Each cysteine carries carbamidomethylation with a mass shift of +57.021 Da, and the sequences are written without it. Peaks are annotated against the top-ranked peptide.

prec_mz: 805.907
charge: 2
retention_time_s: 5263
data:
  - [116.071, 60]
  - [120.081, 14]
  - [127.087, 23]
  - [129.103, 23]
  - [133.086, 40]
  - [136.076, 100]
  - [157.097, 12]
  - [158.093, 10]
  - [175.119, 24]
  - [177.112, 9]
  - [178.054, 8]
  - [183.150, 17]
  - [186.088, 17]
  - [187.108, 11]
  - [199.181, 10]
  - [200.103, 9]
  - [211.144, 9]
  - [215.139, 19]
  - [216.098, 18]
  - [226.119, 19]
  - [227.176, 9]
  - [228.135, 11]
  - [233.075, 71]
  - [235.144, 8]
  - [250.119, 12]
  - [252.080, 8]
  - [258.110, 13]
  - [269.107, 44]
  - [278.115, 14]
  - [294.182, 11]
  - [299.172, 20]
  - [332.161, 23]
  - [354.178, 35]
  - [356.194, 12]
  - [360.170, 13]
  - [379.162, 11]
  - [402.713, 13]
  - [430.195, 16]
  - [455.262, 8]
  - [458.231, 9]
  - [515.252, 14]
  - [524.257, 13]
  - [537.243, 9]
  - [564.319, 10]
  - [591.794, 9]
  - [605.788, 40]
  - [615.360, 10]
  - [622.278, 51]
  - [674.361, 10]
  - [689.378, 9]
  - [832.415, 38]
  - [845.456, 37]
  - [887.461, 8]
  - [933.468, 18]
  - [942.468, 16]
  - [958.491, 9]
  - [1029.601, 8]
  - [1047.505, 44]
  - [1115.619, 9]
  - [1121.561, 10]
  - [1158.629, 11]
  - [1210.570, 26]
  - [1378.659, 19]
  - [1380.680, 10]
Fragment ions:
ion	m/z
y1	116.071
y2	215.139
b2	269.107
b5	622.278
b7	832.415
b8	933.468
b9	1047.505
b9 2+	524.257
b10	1210.570
b10 2+	605.788
b8-H2O 2+	458.231
b9-H2O 2+	515.252
b12-H2O	1378.659
int. PQQ	354.178
int. TNY	379.162
int. PQQPI	564.319
imm. Y	136.076
Rank 1: MHPQQPITNYVSVP, 99%
Molecular formula: C72H111N19O21S; Theoretical neutral mass: 1609.7923 Da; Share of listed intensity explained: 44%; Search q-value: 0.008; Source protein: Glyoxalase/Bleomycin resistance-like N-terminal domain-containing protein (NITINOP_1534, A0A0S4KT75); Protein positions: 74-87; Protein's organism: Candidatus Nitrospira; Measured neutral mass: 1609.799 Da; Termini: one end was not made by the enzyme

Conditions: Source organism: Candidatus Nitrospira inopinata. The protease here was trypsin. Run on Q Exactive HF, fragmented with HCD.